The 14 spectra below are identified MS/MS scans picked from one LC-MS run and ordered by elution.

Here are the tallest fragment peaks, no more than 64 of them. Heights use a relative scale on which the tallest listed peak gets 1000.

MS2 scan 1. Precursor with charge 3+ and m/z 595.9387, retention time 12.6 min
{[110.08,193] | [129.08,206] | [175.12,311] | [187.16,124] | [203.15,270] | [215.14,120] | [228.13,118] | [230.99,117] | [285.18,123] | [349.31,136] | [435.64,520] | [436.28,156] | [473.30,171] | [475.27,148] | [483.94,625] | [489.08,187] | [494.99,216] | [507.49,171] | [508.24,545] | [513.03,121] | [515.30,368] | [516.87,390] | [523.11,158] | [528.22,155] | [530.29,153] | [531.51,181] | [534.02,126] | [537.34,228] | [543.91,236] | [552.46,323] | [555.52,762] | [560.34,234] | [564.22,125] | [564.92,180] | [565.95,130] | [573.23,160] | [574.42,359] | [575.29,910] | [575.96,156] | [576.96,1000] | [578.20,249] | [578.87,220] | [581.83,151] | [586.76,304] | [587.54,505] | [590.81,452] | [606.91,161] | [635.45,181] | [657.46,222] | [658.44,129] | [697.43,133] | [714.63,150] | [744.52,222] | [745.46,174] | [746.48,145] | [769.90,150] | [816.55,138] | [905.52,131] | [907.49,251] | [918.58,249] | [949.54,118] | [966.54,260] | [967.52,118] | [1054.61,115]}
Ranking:
1. TEQGTSTDPATHAQGER (0.99)
PTMs: none
Intensity explained: 23%
Identified fragments: 175.12 -> y1; 489.08 -> y4; 560.34 -> y5; 697.43 -> y6; 349.31 -> y6^2+; 435.64 -> y8^2+; 966.54 -> y9; 483.94 -> y9^2+; 635.45 -> y12^2+; 714.63 -> y14^2+; 230.99 -> b2; 494.99 -> b10^2+; 203.15 -> a2; 110.08 -> immonium H; 967.52 -> y9 iso1

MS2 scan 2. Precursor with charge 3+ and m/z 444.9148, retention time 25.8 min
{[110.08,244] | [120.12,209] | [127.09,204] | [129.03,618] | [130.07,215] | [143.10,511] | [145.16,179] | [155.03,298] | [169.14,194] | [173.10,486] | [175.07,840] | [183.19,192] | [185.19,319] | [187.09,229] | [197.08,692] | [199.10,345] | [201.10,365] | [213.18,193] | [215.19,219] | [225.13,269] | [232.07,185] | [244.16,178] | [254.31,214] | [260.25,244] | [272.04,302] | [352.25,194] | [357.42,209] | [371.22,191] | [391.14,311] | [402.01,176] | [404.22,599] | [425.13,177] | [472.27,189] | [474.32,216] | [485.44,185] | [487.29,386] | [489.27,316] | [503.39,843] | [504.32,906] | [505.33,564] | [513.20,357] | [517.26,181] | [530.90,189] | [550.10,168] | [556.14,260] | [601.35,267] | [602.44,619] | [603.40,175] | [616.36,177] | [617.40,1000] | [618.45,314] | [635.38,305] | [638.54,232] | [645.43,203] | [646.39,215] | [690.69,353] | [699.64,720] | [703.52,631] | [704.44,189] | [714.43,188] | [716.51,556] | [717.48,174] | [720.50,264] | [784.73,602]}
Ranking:
1. QLEC[Carbamidomethyl]VTVVTKR (0.99)
PTMs: carbamidomethylation on C4
Intensity explained: 24%
Identified fragments: 175.07 -> y1; 404.22 -> y3; 503.39 -> y4; 602.44 -> y5; 703.52 -> y6; 352.25 -> y6^2+; 402.01 -> y7^2+; 371.22 -> b3; 225.13 -> b2-17; 513.20 -> b4-18; 357.42 -> b6-18^2+; 603.40 -> y5 iso1; 704.44 -> y6 iso1

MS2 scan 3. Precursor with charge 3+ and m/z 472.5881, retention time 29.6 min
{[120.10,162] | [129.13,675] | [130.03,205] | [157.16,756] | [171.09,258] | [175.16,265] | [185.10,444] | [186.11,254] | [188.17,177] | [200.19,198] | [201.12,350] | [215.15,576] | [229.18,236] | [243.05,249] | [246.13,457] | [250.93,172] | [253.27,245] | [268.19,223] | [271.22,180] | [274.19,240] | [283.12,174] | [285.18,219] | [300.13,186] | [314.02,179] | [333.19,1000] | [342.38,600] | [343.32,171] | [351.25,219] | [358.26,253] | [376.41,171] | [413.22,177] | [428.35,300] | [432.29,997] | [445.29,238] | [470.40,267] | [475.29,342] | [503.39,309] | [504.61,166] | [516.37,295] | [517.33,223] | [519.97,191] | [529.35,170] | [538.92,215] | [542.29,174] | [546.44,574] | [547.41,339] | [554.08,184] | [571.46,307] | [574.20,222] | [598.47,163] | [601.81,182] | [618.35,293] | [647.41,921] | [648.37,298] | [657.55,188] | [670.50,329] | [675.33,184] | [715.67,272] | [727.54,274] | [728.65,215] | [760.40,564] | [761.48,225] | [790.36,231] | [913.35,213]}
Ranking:
1. AKLEAIDGDAVSAR (0.99)
PTMs: none
Intensity explained: 27%
Identified fragments: 175.16 -> y1; 246.13 -> y2; 333.19 -> y3; 432.29 -> y4; 503.39 -> y5; 618.35 -> y6; 675.33 -> y7; 790.36 -> y8; 200.19 -> b2; 542.29 -> b11^2+; 229.18 -> y2-17; 285.18 -> a3; 157.16 -> y1-18 or b3^2+

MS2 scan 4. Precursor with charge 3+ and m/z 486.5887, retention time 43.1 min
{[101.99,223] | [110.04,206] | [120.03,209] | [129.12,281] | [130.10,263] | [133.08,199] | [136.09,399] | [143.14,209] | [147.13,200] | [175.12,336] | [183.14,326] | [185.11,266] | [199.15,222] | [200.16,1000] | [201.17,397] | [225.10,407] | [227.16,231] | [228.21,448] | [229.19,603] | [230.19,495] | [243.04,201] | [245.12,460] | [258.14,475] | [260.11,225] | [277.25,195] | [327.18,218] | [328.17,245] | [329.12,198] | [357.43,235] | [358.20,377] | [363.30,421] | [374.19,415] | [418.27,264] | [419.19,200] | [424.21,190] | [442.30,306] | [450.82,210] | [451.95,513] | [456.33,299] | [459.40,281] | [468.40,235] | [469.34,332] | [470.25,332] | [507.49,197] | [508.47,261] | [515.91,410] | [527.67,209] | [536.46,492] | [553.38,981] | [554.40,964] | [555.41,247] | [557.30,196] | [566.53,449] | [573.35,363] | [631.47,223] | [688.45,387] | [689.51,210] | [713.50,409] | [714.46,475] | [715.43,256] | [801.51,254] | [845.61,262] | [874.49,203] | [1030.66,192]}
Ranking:
1. NLVTGATIDHNFR (0.99)
PTMs: none
Intensity explained: 26%
Identified fragments: 175.12 -> y1; 573.35 -> y4; 688.45 -> y5; 801.51 -> y6; 451.95 -> y7^2+; 1030.66 -> y9; 515.91 -> y9^2+; 566.53 -> y10^2+; 228.21 -> b2; 327.18 -> b3; 418.27 -> y3-18; 200.16 -> a2; 110.04 -> immonium H; 120.03 -> immonium F; 689.51 -> y5 iso1

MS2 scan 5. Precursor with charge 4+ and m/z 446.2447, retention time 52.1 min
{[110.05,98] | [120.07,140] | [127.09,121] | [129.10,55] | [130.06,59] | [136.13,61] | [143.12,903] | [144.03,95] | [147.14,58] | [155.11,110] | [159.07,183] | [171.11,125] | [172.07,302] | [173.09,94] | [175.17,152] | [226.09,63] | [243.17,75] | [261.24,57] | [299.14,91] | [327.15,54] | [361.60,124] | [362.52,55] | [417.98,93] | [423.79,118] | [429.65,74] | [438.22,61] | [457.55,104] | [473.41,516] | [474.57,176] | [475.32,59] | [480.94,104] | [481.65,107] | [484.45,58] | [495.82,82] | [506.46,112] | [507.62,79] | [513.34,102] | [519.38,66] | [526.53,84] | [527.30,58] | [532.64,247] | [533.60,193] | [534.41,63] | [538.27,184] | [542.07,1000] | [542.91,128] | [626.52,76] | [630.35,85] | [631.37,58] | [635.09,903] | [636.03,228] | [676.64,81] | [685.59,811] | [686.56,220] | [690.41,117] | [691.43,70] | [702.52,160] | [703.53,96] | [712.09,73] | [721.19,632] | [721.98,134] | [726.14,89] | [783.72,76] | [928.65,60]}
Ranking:
1. GLGNATWHSRPVLAFR (0.99)
PTMs: none
Intensity explained: 58%
Identified fragments: 175.17 -> y1; 506.46 -> y4; 702.52 -> y6; 473.41 -> y8^2+; 542.07 -> y9^2+; 635.09 -> y10^2+; 423.79 -> y10^3+; 685.59 -> y11^2+; 457.55 -> y11^3+; 721.19 -> y12^2+; 538.27 -> y14^3+; 171.11 -> b2; 928.65 -> y8-17; 712.09 -> y12-18^2+; 143.12 -> a2; 110.05 -> immonium H; 120.07 -> immonium F; 159.07 -> immonium W

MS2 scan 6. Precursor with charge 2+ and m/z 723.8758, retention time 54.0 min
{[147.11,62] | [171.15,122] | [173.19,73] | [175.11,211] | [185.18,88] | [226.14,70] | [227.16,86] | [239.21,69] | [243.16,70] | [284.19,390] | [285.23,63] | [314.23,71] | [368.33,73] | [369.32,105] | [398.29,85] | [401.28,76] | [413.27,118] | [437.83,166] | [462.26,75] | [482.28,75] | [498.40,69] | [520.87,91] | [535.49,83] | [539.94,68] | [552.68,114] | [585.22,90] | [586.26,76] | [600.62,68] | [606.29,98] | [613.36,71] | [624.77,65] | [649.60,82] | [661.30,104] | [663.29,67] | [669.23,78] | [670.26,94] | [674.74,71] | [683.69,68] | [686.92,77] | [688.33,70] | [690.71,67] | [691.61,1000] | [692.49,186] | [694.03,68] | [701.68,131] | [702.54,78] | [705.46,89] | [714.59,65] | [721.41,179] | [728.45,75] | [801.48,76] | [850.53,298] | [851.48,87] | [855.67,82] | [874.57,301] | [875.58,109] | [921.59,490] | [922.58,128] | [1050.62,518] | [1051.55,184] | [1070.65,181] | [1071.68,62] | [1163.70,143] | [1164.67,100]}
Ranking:
1. LGLLEAEDTTAASR (0.99)
PTMs: none
Intensity explained: 37%
Identified fragments: 175.11 -> y1; 606.29 -> y6; 721.41 -> y7; 850.53 -> y8; 921.59 -> y9; 1050.62 -> y10; 1163.70 -> y11; 171.15 -> b2; 284.19 -> b3; 369.32 -> a4; 498.40 -> a5; 851.48 -> y8 iso1; 922.58 -> y9 iso1; 1051.55 -> y10 iso1; 1164.67 -> y11 iso1

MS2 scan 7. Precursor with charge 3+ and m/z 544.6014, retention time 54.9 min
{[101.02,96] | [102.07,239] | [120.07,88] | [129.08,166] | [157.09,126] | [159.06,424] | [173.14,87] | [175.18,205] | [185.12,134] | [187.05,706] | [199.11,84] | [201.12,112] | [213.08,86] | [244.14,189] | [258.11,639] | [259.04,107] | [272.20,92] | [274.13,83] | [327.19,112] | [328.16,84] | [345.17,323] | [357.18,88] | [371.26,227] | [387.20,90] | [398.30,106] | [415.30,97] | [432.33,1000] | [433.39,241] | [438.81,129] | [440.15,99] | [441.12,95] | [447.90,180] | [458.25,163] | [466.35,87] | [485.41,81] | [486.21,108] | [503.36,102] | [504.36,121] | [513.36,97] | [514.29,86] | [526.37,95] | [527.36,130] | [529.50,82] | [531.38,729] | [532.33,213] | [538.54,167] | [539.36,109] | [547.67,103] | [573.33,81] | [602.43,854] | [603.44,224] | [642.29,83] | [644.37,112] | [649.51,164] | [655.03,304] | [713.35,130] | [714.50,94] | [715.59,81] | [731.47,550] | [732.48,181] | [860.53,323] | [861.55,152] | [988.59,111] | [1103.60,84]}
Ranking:
1. DAALSADQEEAVSGLR (0.99)
PTMs: none
Intensity explained: 62%
Identified fragments: 175.18 -> y1; 345.17 -> y3; 173.14 -> y3^2+; 432.33 -> y4; 531.38 -> y5; 602.43 -> y6; 731.47 -> y7; 860.53 -> y8; 988.59 -> y9; 1103.60 -> y10; 187.05 -> b2; 258.11 -> b3; 371.26 -> b4; 458.25 -> b5; 644.37 -> b7; 415.30 -> y4-17; 513.36 -> y5-18; 159.06 -> a2; 433.39 -> y4 iso1; 532.33 -> y5 iso1; 603.44 -> y6 iso1; 732.48 -> y7 iso1; 861.55 -> y8 iso1

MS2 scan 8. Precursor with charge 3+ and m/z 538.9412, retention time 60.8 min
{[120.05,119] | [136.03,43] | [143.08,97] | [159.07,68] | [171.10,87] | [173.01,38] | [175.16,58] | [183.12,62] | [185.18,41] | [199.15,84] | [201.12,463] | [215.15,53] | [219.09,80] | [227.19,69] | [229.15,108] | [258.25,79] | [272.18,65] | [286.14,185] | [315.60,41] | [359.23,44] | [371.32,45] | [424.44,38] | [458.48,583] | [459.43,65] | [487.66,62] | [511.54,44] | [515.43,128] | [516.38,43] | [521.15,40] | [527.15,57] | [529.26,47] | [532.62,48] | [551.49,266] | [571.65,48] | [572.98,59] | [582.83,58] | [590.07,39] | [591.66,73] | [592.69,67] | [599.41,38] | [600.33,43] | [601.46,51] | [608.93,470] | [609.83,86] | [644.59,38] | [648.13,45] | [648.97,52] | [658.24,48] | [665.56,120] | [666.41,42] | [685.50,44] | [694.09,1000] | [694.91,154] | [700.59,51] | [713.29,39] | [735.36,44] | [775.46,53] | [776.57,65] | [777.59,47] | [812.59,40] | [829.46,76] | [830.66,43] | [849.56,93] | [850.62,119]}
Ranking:
1. DLGLDADGVEDIRAR (0.99)
PTMs: none
Intensity explained: 52%
Identified fragments: 175.16 -> y1; 515.43 -> y4; 458.48 -> y8^2+; 551.49 -> y10^2+; 608.93 -> y11^2+; 665.56 -> y12^2+; 694.09 -> y13^2+; 229.15 -> b2; 286.14 -> b3; 201.12 -> a2; 516.38 -> y4 iso1

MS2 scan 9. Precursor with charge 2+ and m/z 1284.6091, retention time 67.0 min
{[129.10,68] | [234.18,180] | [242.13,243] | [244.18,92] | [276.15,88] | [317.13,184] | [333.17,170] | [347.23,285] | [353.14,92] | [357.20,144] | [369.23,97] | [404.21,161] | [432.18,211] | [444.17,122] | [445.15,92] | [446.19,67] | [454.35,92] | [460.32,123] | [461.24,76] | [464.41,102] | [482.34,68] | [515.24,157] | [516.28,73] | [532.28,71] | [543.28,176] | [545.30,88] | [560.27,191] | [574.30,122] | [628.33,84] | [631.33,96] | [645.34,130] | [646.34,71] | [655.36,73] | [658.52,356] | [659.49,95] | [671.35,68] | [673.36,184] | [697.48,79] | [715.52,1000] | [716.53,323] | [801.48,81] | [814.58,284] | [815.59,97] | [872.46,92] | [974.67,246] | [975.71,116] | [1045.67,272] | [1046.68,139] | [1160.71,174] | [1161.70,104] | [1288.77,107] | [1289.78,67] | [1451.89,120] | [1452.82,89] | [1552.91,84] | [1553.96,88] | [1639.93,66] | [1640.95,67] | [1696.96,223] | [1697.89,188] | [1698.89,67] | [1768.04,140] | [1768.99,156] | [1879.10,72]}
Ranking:
1. LQDC[Carbamidomethyl]GVQAGSTYQDAC[Carbamidomethyl]VGPTILSK (0.99)
PTMs: carbamidomethylation on C4 and carbamidomethylation on C16
Intensity explained: 69%
Identified fragments: 234.18 -> y2; 347.23 -> y3; 460.32 -> y4; 658.52 -> y6; 715.52 -> y7; 814.58 -> y8; 974.67 -> y9; 1045.67 -> y10; 1160.71 -> y11; 1288.77 -> y12; 1451.89 -> y13; 1552.91 -> y14; 1639.93 -> y15; 1696.96 -> y16; 1768.04 -> y17; 242.13 -> b2; 357.20 -> b3; 574.30 -> b5; 673.36 -> b6; 801.48 -> b7; 872.46 -> b8; 129.10 -> y1-18; 697.48 -> y7-18; 1879.10 -> y18-17; 655.36 -> b6-18; 645.34 -> a6; 659.49 -> y6 iso1; 716.53 -> y7 iso1; 815.59 -> y8 iso1; 975.71 -> y9 iso1; 1046.68 -> y10 iso1; 1161.70 -> y11 iso1; 1289.78 -> y12 iso1; 1452.82 -> y13 iso1; 1553.96 -> y14 iso1; 1640.95 -> y15 iso1; 1697.89 -> y16 iso1; 1768.99 -> y17 iso1

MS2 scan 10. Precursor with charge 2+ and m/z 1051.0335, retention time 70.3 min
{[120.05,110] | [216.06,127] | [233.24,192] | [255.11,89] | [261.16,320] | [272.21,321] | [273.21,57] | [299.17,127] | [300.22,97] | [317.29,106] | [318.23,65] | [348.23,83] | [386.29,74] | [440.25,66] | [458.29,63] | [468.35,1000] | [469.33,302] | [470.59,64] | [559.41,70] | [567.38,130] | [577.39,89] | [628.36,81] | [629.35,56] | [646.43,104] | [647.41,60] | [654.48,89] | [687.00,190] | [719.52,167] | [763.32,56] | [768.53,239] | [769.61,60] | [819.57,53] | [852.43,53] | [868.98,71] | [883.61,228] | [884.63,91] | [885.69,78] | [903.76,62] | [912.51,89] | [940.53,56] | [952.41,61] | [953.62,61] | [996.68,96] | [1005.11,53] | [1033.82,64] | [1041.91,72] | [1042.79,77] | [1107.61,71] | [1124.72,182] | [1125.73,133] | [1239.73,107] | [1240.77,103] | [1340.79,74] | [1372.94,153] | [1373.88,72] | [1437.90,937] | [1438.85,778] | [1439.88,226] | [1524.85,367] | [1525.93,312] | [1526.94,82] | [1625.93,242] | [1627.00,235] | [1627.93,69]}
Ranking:
1. FLSQTSPTDQLDNSVPVPR (0.99)
PTMs: none
Intensity explained: 71%
Identified fragments: 272.21 -> y2; 468.35 -> y4; 567.38 -> y5; 654.48 -> y6; 768.53 -> y7; 883.61 -> y8; 996.68 -> y9; 1124.72 -> y10; 1239.73 -> y11; 1340.79 -> y12; 1437.90 -> y13; 719.52 -> y13^2+; 1524.85 -> y14; 1625.93 -> y15; 261.16 -> b2; 348.23 -> b3; 577.39 -> b5; 1107.61 -> y10-17; 458.29 -> b4-18; 559.41 -> b5-18; 646.43 -> b6-18; 233.24 -> a2; 469.33 -> y4 iso1; 769.61 -> y7 iso1; 884.63 -> y8 iso1; 1125.73 -> y10 iso1; 1240.77 -> y11 iso1; 1438.85 -> y13 iso1; 1525.93 -> y14 iso1; 1627.00 -> y15 iso1

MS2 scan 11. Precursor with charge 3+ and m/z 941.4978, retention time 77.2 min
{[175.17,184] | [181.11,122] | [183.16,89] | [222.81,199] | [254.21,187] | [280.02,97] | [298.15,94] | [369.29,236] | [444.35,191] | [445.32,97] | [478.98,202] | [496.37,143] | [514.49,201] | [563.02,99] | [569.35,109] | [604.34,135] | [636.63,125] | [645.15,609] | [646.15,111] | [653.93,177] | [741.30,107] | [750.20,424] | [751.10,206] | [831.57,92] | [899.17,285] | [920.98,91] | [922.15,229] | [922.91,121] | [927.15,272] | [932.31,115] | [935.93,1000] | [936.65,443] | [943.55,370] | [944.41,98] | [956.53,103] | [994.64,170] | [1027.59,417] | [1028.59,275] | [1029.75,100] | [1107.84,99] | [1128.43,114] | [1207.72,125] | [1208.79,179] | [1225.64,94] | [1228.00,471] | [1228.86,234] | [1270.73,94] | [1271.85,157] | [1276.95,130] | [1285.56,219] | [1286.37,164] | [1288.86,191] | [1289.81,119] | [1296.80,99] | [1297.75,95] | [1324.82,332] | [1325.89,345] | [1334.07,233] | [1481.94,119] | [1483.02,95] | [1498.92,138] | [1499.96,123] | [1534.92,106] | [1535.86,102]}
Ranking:
1. RPDAETTGAGAPTVPLPLSPTSFDLRR (0.99)
PTMs: none
Intensity explained: 57%
Identified fragments: 175.17 -> y1; 444.35 -> y3; 222.81 -> y3^2+; 496.37 -> y8^2+; 1288.86 -> y11; 645.15 -> y11^2+; 1498.92 -> y13; 750.20 -> y13^2+; 1228.00 -> y24^2+; 1285.56 -> y25^2+; 1334.07 -> y26^2+; 254.21 -> b2; 369.29 -> b3; 569.35 -> b5; 956.53 -> b10; 478.98 -> b10^2+; 1027.59 -> b11; 514.49 -> b11^2+; 563.02 -> b12^2+; 1225.64 -> b13; 1534.92 -> b16; 1270.73 -> y11-18; 604.34 -> b13-18^2+; 653.93 -> b14-18^2+; 1324.82 -> b26^2+ or b14; 935.93 -> precursor-18^3+; 1028.59 -> b11 iso1; 1289.81 -> y11 iso1; 1499.96 -> y13 iso1; 1535.86 -> b16 iso1

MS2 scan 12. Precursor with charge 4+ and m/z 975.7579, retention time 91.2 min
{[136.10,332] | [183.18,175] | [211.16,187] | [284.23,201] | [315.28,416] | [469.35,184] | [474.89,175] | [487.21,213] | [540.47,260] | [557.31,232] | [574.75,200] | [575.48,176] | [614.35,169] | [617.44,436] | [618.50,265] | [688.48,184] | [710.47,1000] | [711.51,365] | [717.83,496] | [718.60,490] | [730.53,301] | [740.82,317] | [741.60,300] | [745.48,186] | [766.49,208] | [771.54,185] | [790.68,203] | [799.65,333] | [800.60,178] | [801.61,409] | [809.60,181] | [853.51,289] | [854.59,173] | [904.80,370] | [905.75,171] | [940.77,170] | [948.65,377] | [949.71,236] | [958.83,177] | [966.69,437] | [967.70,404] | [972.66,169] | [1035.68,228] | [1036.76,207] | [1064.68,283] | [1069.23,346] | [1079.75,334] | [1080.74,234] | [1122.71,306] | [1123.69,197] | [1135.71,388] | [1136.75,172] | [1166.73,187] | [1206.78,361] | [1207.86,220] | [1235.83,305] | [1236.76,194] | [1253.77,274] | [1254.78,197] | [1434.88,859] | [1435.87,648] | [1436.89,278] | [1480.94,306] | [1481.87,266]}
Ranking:
1. TGGVHSNLSLLSSPVSPTSLSAPLYPSQSSFALSSQPAK (0.90)
PTMs: none
Intensity explained: 44%
Identified fragments: 617.44 -> y6; 730.53 -> y7; 801.61 -> y8; 948.65 -> y9; 1035.68 -> y10; 1122.71 -> y11; 1434.88 -> y14; 799.65 -> y15^2+; 904.80 -> y17^2+; 766.49 -> b8; 853.51 -> b9; 966.69 -> b10; 1079.75 -> b11; 540.47 -> b11^2+; 1166.73 -> b12; 1253.77 -> b13; 315.28 -> y3 or b4; 474.89 -> y9^2+ or b10-18^2+; 136.10 -> immonium Y; 854.59 -> b9 iso1; 949.71 -> y9 iso1; 1080.74 -> b11 iso1; 1123.69 -> y11 iso1; 1254.78 -> b13 iso1; 1435.87 -> y14 iso1

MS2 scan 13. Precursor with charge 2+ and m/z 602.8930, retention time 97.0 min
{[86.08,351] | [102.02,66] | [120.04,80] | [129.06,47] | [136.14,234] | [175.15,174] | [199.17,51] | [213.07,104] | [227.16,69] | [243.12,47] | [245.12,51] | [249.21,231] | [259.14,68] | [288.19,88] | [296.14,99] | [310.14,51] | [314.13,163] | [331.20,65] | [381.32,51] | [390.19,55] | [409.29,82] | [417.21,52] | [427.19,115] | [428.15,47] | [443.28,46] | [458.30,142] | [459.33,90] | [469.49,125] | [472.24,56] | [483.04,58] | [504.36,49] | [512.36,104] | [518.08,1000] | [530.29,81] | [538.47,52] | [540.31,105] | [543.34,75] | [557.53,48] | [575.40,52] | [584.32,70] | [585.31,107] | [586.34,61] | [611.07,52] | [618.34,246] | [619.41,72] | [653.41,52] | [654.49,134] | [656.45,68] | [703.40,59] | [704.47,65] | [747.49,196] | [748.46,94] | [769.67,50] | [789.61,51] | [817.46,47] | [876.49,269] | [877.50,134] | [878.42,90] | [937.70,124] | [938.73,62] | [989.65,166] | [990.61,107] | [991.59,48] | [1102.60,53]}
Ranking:
1. GLPPALLAALIR (0.99)
PTMs: none
Intensity explained: 31%
Identified fragments: 175.15 -> y1; 288.19 -> y2; 472.24 -> y4; 543.34 -> y5; 656.45 -> y6; 769.67 -> y7; 937.70 -> y9; 469.49 -> y9^2+; 518.08 -> y10^2+; 86.08 -> immonium L/I; 938.73 -> y9 iso1

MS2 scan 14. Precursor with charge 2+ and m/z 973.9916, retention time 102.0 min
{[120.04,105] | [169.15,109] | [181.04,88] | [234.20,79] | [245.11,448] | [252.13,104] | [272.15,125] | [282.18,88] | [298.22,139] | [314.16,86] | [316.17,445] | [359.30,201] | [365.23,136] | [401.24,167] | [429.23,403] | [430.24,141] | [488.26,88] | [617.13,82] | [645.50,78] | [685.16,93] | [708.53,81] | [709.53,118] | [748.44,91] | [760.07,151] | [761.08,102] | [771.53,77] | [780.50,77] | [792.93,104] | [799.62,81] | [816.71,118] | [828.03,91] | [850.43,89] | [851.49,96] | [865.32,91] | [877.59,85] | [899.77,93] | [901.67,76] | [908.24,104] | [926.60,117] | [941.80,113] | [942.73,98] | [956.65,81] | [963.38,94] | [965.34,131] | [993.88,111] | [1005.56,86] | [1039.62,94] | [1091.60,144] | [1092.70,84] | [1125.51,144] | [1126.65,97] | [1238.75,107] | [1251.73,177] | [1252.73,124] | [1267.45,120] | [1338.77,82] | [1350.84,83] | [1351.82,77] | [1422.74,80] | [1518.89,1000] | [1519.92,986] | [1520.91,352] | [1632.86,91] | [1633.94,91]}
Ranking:
1. M[Oxidation]PALPAVC[Carbamidomethyl]TLEEFLPSR (0.98)
PTMs: oxidation on M1 and carbamidomethylation on C8
Intensity explained: 54%
Identified fragments: 359.30 -> y3; 748.44 -> y6; 877.59 -> y7; 1091.60 -> y9; 1251.73 -> y10; 1350.84 -> y11; 1518.89 -> y13; 760.07 -> y13^2+; 816.71 -> y14^2+; 245.11 -> b2; 316.17 -> b3; 429.23 -> b4; 298.22 -> b3-18; 401.24 -> a4; 965.34 -> precursor-18^2+; 430.24 -> b4 iso1; 1092.70 -> y9 iso1; 1252.73 -> y10 iso1; 1351.82 -> y11 iso1; 1519.92 -> y13 iso1

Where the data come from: Derived from Toxoplasma gondii. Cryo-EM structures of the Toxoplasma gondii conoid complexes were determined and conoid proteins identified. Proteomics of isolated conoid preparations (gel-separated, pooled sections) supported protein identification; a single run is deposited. Isolated conoid preparation run on 12% Bis-Tris SDS-PAGE, lanes cut into three sections and pooled, in-gel trypsin digestion; 2 h gradient on C18 CSH nanocolumn, Orbitrap Eclipse OT-IT-HCD. The enzyme used for digestion was trypsin. Instrument for these spectra: Orbitrap Eclipse. Fragments were measured at unit resolution, so match them within 0.5 m/z.